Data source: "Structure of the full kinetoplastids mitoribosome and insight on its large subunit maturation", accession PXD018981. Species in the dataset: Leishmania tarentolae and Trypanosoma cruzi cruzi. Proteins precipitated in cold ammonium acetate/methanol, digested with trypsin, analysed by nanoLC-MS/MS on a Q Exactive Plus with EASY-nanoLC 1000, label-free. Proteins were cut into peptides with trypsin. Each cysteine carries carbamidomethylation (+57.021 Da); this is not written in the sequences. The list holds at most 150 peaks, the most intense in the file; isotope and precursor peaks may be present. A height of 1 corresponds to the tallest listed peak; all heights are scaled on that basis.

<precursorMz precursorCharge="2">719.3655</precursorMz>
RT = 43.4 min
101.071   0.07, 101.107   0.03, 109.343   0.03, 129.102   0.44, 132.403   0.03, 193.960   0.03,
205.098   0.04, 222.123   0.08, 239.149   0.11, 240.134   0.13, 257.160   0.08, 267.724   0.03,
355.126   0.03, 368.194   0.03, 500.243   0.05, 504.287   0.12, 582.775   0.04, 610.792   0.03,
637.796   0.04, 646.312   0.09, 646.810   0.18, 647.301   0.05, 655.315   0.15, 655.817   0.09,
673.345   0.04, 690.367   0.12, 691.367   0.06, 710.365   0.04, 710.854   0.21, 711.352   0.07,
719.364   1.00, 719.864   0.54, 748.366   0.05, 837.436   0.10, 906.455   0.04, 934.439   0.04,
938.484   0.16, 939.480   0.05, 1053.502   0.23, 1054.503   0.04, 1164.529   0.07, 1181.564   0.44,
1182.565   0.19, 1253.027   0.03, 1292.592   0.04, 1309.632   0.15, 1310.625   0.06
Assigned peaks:
y4	504.287
y5 +W	690.367
y6 +F	837.436
y7 +T	938.484
y8 +D	1053.502
y9 +Q	1181.564
y10 +Q	1309.632
y10++	655.315
b2 +KQ	257.160
b4 +QD	500.243
b6 +TF	748.366
b7 +W	934.439
b10++ +SNR	646.312
y1-H2O	129.102
y5-NH3	673.345
y9-NH3	1164.529
y9-NH3++	582.775
y10-NH3	1292.592
y10-NH3++	646.810
b2-H2O	239.149
b2-NH3	240.134
b3-NH3	368.194
b10-NH3++	637.796
a1	101.107
precursor-H2O++	710.365
precursor-NH3++	710.854
precursor++	719.364
Imm-Q	101.071
y10++ 13C	655.817
y5 13C	691.367
precursor-NH3++ 13C	711.352
precursor++ 13C	719.864
y7 13C	939.480
y8 13C	1054.503
y9 13C	1182.565
y10 13C	1310.625
Interpretation: KQQDTFWSNRK
Confidence in the match: 0.99
Lower-ranked matches: nothing close
Modifications: none
Calculated monoisotopic mass: 1436.7161 Da
Error: +0.3 ppm
Backbone bonds with an ion: 8 of 10
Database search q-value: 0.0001